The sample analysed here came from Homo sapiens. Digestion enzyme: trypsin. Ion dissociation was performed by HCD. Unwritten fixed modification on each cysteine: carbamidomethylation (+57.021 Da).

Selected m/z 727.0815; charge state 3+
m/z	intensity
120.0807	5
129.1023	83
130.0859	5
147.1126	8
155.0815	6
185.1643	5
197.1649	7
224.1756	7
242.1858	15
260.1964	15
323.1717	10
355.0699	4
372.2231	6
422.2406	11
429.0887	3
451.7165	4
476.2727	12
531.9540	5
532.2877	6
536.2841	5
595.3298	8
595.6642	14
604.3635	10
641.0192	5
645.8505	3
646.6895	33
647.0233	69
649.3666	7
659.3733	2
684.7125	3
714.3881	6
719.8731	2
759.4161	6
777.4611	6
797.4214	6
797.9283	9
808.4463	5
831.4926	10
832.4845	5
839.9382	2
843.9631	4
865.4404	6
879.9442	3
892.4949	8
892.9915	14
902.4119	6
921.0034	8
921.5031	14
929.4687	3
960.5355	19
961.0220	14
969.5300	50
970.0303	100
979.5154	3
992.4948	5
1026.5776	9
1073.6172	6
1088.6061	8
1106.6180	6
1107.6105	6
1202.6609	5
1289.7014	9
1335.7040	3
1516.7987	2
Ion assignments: y1-18 129.1023; y1-17 130.0859; y1 147.1126; b2-18 224.1756; b2 242.1858; y2 260.1964; internal PGPA 323.1717; internal PGPAV 422.2406; y4 476.2727; internal PGPAVN 536.2841; y5 604.3635; y18^3 646.6895; y18^3 13C 647.0233; b8 777.4611; y14^2 808.4463; y7 831.4926; y15^2 843.9631; y16^2 892.4949; y16^2 13C 892.9915; y17^2 921.0034; y17^2 13C 921.5031; y8 960.5355; y18-17^2 961.0220; y18^2 969.5300; y18^2 13C 970.0303; y9 1073.6172; b11-18 1088.6061; b11 1106.6180; y10 1202.6609; y11 1289.7014
Leading candidate: KLPGPAVNLSEIQ(+0.98)NIKSELK [80%]; or KLPGPAVNLSEIQN(+0.98)IKSELK [20%]
The fragments leave the site open.
From protein: Small muscular protein (SMPX, Q9UHP9); Organism: Homo sapiens